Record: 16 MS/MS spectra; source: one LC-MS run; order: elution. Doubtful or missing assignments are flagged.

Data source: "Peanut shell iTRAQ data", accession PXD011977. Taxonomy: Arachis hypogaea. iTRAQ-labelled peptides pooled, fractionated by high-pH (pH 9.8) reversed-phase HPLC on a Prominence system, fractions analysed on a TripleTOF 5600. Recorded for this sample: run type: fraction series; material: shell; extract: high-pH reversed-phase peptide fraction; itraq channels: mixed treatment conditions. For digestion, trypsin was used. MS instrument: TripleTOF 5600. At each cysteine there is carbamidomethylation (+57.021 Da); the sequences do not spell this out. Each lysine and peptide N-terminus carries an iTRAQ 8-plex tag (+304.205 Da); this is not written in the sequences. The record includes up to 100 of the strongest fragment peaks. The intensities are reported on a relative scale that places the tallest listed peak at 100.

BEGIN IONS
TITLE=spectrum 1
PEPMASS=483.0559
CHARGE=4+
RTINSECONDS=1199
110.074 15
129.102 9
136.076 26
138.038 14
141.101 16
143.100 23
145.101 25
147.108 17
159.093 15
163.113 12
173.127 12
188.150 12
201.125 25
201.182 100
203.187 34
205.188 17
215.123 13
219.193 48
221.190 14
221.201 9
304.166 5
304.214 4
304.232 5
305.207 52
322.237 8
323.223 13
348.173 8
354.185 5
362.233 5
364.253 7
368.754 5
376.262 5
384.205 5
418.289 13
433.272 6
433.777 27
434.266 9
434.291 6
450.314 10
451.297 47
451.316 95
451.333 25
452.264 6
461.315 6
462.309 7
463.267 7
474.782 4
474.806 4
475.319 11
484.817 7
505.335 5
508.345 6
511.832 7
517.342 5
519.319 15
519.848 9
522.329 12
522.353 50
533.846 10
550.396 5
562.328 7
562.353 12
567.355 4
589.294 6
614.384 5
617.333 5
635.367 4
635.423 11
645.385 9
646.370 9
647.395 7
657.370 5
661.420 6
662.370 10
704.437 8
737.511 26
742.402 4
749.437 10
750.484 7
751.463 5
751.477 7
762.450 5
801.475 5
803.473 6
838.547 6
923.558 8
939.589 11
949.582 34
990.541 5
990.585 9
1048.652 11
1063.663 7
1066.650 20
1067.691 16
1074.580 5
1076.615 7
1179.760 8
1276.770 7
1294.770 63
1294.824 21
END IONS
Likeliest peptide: KETVLDLAK - 99%
Annotation: y1 = 451.316, b6 = 1294.770, y2 = 522.353, b3-H2O = 949.582, b2++ = 433.777, b1 = 737.511, b4-H2O = 1048.652, b4++ = 533.846, b7++ = 704.437, b5 = 1179.760, y7 = 1063.663, b6-H2O = 1276.770, y1-NH3 = 434.291, a2 = 838.547, y2-NH3 = 505.335

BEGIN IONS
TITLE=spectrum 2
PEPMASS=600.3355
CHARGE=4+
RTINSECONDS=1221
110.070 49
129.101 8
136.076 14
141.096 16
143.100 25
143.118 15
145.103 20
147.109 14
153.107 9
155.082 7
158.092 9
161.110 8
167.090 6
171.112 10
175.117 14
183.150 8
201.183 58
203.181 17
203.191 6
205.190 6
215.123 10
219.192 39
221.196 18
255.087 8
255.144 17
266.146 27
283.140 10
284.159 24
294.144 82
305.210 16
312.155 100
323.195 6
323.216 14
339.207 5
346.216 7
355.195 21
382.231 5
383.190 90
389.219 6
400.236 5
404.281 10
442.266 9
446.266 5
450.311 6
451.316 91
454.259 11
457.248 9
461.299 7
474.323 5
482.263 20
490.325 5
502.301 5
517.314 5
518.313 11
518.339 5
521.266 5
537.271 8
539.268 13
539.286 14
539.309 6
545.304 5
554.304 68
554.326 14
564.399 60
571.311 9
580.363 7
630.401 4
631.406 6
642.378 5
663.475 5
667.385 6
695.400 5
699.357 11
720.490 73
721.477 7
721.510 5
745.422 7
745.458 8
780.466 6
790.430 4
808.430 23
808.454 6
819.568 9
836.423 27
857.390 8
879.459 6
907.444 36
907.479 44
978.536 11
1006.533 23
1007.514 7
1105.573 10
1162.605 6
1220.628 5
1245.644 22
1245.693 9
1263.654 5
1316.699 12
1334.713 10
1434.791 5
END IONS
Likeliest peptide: HEAGHAVVGTAVANLLPGQPR - 99%
Annotation: y5 = 554.304, imm. H = 110.070, b6 = 907.479, b5 = 836.423, b7 = 1006.533, a5 = 808.430, b10-H2O = 1245.644, y2-NH3 = 255.144, cleaved tag = 305.210, y1 = 175.117, b11-H2O = 1316.699, b4 = 699.357, a7 = 978.536, int. PGQ = 283.140, b11 = 1334.713, y4 = 457.248, y1-NH3 = 158.092, b2 = 571.311, b1 = 442.266, y5-NH3 = 537.271, y7 = 780.466, y6 = 667.385, b9 = 1162.605, b10 = 1263.654, y7-NH3++ = 382.231, y3 = 400.236

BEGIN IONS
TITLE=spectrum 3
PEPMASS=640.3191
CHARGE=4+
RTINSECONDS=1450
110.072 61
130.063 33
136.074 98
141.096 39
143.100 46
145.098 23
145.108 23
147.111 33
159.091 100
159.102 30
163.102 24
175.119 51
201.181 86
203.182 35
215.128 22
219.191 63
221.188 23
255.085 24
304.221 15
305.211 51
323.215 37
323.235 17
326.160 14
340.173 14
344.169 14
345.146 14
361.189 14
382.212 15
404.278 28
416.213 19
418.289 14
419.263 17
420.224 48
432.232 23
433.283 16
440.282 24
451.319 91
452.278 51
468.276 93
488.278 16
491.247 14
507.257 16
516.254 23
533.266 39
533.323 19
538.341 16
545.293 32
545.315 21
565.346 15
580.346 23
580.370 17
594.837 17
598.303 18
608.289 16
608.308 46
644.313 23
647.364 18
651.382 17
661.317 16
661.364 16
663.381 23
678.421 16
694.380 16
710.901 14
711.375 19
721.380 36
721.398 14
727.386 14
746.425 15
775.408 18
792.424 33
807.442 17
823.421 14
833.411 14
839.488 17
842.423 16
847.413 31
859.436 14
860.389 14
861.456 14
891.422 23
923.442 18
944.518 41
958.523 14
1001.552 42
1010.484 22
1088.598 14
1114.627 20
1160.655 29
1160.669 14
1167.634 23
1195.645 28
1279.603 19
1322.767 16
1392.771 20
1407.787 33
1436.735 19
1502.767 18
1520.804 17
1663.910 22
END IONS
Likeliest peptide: FITRDEEPQQYWQTAGER - 90%
Annotation: imm. W = 159.091, imm. Y = 136.074, b1 = 452.278, y1 = 175.119, cleaved tag = 305.211, y5 = 533.266, y7 = 847.413, b7 = 1195.645, a7 = 1167.634, y8 = 1010.484, y6 = 661.317, y3 = 361.189

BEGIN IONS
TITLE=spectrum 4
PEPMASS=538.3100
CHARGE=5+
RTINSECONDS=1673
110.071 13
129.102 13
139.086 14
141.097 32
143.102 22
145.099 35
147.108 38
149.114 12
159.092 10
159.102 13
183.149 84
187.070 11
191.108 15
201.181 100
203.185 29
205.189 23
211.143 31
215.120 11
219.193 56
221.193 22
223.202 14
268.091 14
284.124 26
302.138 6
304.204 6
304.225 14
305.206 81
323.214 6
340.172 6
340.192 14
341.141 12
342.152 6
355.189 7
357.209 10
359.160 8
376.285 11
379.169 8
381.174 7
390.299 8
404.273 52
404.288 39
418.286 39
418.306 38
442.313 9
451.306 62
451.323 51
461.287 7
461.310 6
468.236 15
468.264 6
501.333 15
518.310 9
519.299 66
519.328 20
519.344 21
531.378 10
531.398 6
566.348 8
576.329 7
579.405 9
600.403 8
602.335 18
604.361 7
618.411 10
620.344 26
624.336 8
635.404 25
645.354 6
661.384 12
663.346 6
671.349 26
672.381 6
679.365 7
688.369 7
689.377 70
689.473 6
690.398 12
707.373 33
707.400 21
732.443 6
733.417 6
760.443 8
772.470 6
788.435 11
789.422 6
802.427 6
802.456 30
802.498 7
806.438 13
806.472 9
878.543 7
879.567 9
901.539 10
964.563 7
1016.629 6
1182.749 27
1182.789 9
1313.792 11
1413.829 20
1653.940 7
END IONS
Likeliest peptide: VDTSVPIEQTMGELKK - 99%
Annotation: b4-H2O = 689.377, b2 = 519.299, y1 = 451.323, b1 = 404.288, y5 = 1182.749, b3 = 620.344, b4 = 707.400, b3-H2O = 602.335, b5 = 806.438, y6 = 1313.792, a1 = 376.285, b5-H2O = 788.435, y2++ = 442.313, y9-H2O = 1653.940

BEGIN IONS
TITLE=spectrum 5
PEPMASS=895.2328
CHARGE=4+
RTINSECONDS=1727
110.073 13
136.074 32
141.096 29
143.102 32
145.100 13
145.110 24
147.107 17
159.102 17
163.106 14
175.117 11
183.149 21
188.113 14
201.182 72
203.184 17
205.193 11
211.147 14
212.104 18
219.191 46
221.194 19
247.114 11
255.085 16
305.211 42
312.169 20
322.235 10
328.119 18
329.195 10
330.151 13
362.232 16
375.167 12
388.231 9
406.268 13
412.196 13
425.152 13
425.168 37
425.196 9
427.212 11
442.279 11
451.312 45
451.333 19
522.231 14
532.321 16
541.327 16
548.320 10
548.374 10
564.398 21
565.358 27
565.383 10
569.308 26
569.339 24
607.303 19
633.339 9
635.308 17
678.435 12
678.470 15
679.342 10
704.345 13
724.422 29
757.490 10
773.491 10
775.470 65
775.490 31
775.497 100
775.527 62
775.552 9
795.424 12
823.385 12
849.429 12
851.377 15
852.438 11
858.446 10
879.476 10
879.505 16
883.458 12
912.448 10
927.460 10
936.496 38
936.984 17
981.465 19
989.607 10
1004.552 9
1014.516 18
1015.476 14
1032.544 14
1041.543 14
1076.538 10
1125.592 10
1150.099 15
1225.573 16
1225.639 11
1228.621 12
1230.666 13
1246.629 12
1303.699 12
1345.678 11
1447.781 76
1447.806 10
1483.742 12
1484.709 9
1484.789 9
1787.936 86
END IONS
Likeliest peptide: TYPEGYKPPDDPISEYQTIPLNK - 99%
Annotation: y4 = 775.497, y20-H2O++ = 1447.781, y1 = 451.312, cleaved tag = 305.211, b11++ = 936.496, int. PPDD = 425.168, imm. Y = 136.074, y2 = 565.358, a2 = 541.327, b13++ = 1041.543, b13-H2O++ = 1032.544, b1 = 406.268, y3 = 678.435, b4 = 795.424, b5 = 852.438, b18++ = 1345.678, b14-NH3++ = 1076.538, y4-H2O = 757.490, b7 = 1447.806

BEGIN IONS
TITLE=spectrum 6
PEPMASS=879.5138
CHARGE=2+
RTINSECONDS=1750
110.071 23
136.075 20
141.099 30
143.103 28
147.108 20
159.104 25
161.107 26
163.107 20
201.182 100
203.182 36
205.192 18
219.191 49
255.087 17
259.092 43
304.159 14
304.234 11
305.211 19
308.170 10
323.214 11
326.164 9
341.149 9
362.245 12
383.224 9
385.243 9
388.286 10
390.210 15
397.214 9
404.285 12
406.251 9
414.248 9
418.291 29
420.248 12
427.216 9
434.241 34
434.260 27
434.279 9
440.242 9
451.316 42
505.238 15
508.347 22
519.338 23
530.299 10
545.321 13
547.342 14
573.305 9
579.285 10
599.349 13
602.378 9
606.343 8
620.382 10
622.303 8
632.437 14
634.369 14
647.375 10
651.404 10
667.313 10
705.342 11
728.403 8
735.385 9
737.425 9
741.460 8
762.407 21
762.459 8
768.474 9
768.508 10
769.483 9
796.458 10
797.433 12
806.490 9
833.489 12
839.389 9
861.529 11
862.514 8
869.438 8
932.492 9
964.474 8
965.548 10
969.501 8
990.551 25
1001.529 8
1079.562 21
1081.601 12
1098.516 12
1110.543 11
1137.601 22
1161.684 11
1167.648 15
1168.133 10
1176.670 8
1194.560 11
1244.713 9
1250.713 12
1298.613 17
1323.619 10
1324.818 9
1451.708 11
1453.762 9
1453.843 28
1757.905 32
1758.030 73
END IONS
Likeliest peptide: ELSQVEFLGK - 90%
Annotation: precursor = 1758.030, y1 = 451.316, b1 = 434.260, b6 = 990.551, a2 = 519.338, y2 = 508.347, b7 = 1137.601, b3 = 634.369, b2 = 547.342, b8 = 1250.713, y8++ = 606.343

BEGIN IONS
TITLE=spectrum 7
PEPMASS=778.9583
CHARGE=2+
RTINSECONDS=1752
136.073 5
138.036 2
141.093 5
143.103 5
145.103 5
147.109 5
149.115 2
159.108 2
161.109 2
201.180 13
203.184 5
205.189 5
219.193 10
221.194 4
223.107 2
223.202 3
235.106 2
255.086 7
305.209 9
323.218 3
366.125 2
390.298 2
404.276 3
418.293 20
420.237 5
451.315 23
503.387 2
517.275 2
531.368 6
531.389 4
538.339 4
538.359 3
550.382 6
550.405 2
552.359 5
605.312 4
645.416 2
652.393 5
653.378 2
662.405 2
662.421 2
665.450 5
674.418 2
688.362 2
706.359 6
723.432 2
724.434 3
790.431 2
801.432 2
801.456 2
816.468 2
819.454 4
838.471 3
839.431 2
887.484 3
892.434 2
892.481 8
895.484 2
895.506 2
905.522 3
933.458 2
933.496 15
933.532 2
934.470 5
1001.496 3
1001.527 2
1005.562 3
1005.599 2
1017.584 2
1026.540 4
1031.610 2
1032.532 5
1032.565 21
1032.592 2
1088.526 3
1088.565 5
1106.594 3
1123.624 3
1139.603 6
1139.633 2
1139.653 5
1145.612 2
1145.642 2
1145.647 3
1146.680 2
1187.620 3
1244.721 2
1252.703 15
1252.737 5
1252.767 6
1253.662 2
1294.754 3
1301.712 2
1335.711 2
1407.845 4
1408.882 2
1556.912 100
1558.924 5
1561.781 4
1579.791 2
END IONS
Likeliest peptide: LLMDDLTK - 98%
Annotation: precursor = 1556.912, y1 = 451.315, b1 = 418.293, b5 = 892.481, y3 = 665.450, y2 = 552.359, b2 = 531.389, y6 = 1026.540, b6 = 1005.562, b7 = 1106.594, a1 = 390.298, b3 = 662.421, y7 = 1139.633, y5 = 895.506, a2 = 503.387

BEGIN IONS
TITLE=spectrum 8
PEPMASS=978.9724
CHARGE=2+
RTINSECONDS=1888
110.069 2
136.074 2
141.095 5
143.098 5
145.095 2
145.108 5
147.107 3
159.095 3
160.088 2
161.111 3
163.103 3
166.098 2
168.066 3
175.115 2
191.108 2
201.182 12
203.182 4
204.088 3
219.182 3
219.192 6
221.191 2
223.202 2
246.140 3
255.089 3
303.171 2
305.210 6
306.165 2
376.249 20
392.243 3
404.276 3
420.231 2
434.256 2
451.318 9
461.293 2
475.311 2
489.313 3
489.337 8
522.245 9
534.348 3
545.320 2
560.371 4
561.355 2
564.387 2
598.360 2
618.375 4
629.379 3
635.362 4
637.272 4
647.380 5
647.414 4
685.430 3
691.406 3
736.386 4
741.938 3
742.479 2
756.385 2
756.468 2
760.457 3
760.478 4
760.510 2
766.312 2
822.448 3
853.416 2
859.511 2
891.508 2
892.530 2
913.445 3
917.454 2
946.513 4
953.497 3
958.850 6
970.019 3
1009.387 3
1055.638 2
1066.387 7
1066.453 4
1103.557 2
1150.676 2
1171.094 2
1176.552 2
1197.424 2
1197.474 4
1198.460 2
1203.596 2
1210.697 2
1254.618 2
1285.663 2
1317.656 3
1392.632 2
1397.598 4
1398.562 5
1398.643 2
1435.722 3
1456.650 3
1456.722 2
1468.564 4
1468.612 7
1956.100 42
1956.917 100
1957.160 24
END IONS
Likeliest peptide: AIASLMGGGEEDSEMR - 90%
Annotation: b1 = 376.249, y4 = 522.245, b2 = 489.337, y14 = 1468.612, y5 = 637.272, b5 = 760.478, b4 = 647.414, b3 = 560.371, y11 = 1197.474, y13 = 1397.598, b12 = 1435.722, y9 = 1009.387, y2 = 306.165, y6 = 766.312, b5-H2O = 742.479

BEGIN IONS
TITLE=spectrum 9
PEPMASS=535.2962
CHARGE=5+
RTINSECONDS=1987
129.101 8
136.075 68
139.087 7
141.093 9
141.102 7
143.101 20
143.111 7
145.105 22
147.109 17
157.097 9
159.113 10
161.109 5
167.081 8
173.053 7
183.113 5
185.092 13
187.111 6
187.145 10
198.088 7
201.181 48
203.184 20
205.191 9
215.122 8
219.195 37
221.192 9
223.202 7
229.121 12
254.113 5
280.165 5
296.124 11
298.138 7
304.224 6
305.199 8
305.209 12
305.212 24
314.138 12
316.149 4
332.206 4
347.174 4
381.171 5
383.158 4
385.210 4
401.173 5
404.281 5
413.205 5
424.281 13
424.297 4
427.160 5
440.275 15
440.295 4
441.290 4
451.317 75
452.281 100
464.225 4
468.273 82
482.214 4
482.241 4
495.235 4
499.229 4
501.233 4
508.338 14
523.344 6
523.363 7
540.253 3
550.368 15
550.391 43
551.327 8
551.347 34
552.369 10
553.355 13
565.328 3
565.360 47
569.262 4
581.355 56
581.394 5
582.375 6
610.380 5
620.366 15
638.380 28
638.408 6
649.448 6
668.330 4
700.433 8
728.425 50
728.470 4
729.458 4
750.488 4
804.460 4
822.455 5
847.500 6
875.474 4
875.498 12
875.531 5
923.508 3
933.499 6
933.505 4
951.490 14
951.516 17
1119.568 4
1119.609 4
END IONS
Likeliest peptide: FVSPSEVSVETLDGGNTVVK - 90%
Annotation: b1 = 452.281, y1 = 451.317, y2 = 550.391, b2 = 551.347, b3 = 638.380, cleaved tag = 305.212, b6 = 951.516, b3-H2O = 620.366, a1 = 424.281, int. SEV-H2O = 298.138, a2 = 523.363, b6-H2O = 933.499, y3 = 649.448, int. PSEV = 413.205, b5 = 822.455, a3 = 610.380, b8-H2O = 1119.609, b5-H2O = 804.460, int. SEV = 316.149, y4 = 750.488, a6 = 923.508

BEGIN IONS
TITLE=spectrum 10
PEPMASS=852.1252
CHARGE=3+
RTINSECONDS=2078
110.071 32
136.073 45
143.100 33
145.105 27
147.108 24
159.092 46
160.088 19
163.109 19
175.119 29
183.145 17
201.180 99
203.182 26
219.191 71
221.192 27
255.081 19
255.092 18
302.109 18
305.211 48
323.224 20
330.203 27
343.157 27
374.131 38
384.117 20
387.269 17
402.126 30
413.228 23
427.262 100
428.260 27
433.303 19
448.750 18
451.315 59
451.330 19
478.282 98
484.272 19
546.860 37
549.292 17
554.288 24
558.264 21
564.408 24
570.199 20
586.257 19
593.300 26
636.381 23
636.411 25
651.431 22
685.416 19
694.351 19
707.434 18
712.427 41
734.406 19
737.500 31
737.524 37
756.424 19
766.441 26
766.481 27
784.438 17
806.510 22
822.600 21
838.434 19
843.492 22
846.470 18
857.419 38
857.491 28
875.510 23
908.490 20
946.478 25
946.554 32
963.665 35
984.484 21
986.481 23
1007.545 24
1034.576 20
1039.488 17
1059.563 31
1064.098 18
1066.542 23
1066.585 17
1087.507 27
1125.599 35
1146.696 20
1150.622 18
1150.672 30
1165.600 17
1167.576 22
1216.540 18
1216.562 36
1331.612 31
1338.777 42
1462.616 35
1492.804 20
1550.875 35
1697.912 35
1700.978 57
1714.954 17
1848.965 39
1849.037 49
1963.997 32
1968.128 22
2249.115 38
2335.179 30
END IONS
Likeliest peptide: KLIEMDETEYTDVFGR - 90%
Annotation: y4 = 478.282, cleaved tag = 305.211, imm. Y = 136.073, b6 = 1338.777, y7 = 857.419, b4++ = 546.860, b1 = 737.524, b9 = 1697.912, b8-H2O = 1550.875, y12 = 1462.616, b3 = 963.665, y1 = 175.119, y9 = 1087.507, y5 = 593.300, a2 = 822.600, y6 = 694.351, b7++ = 734.406, y10 = 1216.540

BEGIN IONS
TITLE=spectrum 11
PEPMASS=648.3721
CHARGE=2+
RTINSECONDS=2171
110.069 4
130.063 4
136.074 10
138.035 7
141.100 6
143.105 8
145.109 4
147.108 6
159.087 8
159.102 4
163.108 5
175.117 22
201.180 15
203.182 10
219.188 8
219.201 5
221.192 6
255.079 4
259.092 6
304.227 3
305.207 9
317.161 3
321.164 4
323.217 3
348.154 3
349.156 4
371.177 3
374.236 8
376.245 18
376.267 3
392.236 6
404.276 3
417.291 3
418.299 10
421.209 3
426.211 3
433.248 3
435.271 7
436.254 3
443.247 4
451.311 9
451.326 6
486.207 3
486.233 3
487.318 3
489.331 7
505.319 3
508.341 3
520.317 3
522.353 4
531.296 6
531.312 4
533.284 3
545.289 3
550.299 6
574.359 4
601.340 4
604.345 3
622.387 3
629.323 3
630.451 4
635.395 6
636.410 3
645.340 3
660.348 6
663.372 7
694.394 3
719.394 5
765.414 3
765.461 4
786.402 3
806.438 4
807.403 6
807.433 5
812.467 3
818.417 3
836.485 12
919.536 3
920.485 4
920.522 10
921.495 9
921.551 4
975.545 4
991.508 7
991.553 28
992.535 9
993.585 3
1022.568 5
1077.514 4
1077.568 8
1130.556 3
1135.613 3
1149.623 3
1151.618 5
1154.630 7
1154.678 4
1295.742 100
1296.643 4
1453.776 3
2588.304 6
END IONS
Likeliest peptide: ALFEAWVR - 90%
Annotation: y1 = 175.117, b1 = 376.245, b5 = 836.485, b2 = 489.331, y5 = 660.348, y6 = 807.403, y4 = 531.296, b6 = 1022.568, y3-NH3 = 443.247, y7 = 920.485, b3 = 636.410

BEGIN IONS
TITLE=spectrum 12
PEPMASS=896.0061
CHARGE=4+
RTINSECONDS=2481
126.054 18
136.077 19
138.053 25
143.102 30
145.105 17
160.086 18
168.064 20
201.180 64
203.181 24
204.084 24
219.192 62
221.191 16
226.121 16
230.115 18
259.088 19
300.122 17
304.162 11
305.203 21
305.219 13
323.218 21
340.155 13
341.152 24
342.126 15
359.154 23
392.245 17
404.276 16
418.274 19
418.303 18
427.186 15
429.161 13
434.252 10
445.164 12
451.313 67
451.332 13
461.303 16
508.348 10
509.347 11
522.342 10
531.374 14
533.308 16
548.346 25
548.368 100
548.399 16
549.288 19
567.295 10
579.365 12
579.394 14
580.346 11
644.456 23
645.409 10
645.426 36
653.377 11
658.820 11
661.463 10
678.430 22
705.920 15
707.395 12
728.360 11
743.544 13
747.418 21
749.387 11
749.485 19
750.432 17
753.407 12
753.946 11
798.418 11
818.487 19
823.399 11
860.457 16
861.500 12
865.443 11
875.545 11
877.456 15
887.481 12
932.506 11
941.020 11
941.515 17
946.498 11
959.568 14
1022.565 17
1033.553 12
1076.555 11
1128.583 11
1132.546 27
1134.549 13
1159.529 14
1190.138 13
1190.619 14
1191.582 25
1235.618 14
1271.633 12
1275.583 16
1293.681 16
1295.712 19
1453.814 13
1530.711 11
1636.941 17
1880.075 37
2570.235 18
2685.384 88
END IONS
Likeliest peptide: EDVVVLKDELMPDQSALATQELPK - 90%
Annotation: y2 = 548.368, y1 = 451.313, b11 = 1880.075, b4 = 747.418, b2 = 549.288, b9++ = 818.487, b6 = 959.568, b8++ = 753.946, y3 = 661.463, b1 = 434.252

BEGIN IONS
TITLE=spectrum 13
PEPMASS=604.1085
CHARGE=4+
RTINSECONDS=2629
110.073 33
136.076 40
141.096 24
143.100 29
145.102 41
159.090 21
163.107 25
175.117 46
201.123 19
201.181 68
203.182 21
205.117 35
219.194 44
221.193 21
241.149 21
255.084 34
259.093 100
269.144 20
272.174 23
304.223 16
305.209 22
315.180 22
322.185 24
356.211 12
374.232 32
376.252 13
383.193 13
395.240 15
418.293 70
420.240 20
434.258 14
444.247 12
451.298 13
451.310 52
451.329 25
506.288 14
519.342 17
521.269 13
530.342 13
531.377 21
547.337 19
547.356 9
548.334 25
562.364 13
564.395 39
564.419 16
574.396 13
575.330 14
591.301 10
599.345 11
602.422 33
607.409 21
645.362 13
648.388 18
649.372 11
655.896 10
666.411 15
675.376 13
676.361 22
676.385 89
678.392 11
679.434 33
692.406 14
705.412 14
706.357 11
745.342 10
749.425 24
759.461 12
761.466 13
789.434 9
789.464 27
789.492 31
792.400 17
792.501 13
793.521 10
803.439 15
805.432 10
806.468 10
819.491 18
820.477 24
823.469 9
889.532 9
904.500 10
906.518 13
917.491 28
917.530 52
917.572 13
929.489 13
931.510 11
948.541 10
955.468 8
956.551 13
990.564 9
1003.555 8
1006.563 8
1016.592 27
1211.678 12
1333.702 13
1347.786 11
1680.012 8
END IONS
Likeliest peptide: LLAMEQLLLQHPDKR - 99%
Annotation: b1 = 418.293, y1 = 175.117, imm. H = 110.073, b3 = 602.422, b11-NH3++ = 789.464, cleaved tag = 305.209, y2 = 607.409, b2 = 531.377, y4 = 819.491, y3-NH3 = 705.412, y5 = 956.551, y12++ = 906.518, y7++ = 599.345, y8++ = 655.896, b6 = 990.564

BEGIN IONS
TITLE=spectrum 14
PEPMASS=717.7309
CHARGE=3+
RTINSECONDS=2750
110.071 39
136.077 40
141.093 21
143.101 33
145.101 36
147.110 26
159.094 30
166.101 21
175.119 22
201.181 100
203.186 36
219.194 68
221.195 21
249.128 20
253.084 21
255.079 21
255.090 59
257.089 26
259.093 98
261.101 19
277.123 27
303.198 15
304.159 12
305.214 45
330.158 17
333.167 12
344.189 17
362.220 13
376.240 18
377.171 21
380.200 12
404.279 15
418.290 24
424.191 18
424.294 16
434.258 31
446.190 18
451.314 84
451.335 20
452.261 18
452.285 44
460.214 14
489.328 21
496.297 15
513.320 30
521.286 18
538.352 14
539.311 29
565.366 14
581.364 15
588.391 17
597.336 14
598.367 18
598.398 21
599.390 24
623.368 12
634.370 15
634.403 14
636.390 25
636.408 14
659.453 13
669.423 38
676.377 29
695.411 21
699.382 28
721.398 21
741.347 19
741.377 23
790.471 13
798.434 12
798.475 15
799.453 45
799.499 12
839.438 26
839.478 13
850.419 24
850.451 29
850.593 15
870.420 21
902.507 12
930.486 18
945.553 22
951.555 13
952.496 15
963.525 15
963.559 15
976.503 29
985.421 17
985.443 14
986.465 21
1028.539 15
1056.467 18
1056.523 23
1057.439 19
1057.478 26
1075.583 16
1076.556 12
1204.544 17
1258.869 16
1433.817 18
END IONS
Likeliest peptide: ESLSEILVHYYPLAGR - 99%
Annotation: cleaved tag = 305.214, imm. Y = 136.077, imm. H = 110.071, b1 = 434.258, y5 = 513.320, y6 = 676.377, y8 = 976.503, b5 = 850.451, y7 = 839.438, y1 = 175.119, b4 = 721.398, b2 = 521.286, y9 = 1075.583, b6 = 963.525, y5-NH3 = 496.297, b3 = 634.370

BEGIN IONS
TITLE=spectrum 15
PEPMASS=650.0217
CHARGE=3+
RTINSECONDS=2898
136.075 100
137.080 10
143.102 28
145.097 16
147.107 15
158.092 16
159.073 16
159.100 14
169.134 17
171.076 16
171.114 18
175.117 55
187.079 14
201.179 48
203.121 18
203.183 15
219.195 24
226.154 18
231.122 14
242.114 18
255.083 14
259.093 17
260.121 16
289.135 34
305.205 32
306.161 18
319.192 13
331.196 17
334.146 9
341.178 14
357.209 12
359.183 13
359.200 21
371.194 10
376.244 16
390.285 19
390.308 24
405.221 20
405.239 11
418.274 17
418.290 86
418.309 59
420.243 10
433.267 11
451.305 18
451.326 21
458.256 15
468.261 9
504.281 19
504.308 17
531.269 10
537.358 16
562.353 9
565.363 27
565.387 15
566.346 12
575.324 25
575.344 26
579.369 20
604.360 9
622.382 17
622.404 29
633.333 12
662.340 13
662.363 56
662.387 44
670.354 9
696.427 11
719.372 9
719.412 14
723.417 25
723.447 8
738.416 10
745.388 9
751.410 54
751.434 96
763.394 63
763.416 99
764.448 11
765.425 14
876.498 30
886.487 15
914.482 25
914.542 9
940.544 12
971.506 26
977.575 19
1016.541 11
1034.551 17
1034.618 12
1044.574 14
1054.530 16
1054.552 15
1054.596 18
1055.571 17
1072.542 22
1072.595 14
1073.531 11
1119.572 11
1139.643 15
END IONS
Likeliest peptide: IFGEYGTITSAVVMR - 99%
Annotation: imm. Y = 136.075, y7 = 763.416, b4 = 751.434, b1 = 418.290, y6 = 662.363, y1 = 175.117, y2-NH3 = 289.135, y8 = 876.498, b2 = 565.363, b6 = 971.506, y5 = 575.324, b5 = 914.482, a1 = 390.308, b7 = 1072.542, y3 = 405.221, y3++ = 203.121, y2 = 306.161, int. TSA-H2O = 242.114, b3 = 622.382, y10 = 1034.551, int. TSA = 260.121, y1-NH3 = 158.092, a2 = 537.358, b7-H2O = 1054.552, a5 = 886.487, int. SAVV = 357.209, y10-H2O = 1016.541, imm. Y iso1 = 137.080, y7-H2O = 745.388, b3-H2O = 604.360

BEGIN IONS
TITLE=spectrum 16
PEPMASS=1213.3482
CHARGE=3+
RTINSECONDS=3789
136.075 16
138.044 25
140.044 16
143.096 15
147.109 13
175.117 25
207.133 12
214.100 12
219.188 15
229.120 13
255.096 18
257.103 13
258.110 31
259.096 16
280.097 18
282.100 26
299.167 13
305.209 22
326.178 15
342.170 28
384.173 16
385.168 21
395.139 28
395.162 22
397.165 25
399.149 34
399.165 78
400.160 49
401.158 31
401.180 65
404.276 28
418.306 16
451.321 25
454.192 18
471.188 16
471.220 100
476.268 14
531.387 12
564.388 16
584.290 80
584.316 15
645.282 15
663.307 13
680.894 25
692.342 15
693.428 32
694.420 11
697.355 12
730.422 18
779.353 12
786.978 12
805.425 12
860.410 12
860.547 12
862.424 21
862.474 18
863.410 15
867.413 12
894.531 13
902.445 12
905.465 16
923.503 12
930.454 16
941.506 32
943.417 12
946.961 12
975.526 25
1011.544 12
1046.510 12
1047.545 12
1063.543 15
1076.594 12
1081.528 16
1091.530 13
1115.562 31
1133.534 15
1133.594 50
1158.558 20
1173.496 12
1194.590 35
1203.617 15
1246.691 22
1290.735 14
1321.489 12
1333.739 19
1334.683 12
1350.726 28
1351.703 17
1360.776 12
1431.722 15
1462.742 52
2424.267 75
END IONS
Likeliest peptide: LIYLNNPDLVLFVGEALVGNDAVDQLSK - 60% or none of these - 40%
Annotation: y10 = 1350.726, y1 = 451.321, imm. Y = 136.075, b1 = 418.306, y5 = 894.531, b9 = 1360.776, b2 = 531.387